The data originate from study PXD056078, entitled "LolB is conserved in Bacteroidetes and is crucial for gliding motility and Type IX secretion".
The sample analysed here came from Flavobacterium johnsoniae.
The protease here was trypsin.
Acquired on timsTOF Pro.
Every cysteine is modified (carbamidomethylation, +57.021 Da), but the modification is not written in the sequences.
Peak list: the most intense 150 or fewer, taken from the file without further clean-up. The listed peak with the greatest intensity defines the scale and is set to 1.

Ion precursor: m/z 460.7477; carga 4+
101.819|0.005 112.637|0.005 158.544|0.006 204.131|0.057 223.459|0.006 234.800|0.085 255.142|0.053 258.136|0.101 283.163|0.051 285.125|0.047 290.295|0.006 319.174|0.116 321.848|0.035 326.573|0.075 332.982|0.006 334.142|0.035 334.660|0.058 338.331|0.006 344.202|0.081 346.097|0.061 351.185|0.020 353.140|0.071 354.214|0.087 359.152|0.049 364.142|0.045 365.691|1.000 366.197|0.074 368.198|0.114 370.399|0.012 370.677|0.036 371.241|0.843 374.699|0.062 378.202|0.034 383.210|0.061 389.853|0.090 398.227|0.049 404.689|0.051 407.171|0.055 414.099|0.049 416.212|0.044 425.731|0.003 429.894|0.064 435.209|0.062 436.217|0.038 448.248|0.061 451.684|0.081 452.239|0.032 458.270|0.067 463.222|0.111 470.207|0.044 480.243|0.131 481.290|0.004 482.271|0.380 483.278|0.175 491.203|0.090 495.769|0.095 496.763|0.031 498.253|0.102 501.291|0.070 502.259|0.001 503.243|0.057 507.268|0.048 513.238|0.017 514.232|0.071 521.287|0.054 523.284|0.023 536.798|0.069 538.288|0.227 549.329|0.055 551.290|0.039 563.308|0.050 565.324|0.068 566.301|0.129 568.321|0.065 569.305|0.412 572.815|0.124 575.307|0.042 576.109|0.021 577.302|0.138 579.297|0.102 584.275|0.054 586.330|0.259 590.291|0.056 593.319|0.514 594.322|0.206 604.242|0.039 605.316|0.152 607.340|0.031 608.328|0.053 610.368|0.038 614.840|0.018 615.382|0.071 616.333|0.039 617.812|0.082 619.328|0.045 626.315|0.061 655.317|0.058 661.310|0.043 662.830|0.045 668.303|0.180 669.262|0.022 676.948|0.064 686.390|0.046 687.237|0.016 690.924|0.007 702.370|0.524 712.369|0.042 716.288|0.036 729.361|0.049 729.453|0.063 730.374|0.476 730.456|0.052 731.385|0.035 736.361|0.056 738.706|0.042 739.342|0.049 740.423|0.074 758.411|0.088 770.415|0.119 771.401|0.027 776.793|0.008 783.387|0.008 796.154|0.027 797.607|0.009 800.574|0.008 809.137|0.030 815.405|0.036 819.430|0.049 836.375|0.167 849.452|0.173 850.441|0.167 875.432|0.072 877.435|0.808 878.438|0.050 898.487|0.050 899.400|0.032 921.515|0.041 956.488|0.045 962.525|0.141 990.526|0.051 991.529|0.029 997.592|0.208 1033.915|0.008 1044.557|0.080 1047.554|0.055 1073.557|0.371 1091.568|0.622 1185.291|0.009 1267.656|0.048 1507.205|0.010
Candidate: RGHEIHFITYSQPVR 0.98
Molecular formula: C83H126N26O22
Calculated monoisotopic mass: 1838.9540 Da
Explained intensity: 48%
Observed mass: 1838.962 Da
Stretches of unproven order: R1-H3, E4-I5, S11-Q12, P13-R15
Interpreted peaks:
mz,ion
371.24,y3
586.33,y5
850.44,y7
425.73,y7++
482.27,y8++
351.19,b3
593.32,b5
730.37,b6
365.69,b6++
877.44,b7
990.53,b8
495.77,b8++
1091.57,b9
354.21,y3-NH3
481.29,y4-H2O
568.32,y5-H2O
569.31,y5-NH3
575.31,b5-H2O
712.37,b6-H2O
1073.56,b9-H2O
662.83,b11-NH3++
565.32,a5
849.45,a7
962.53,a8
378.20,internal-ITY
594.32,b5 M+1
878.44,b7 M+1
991.53,b8 M+1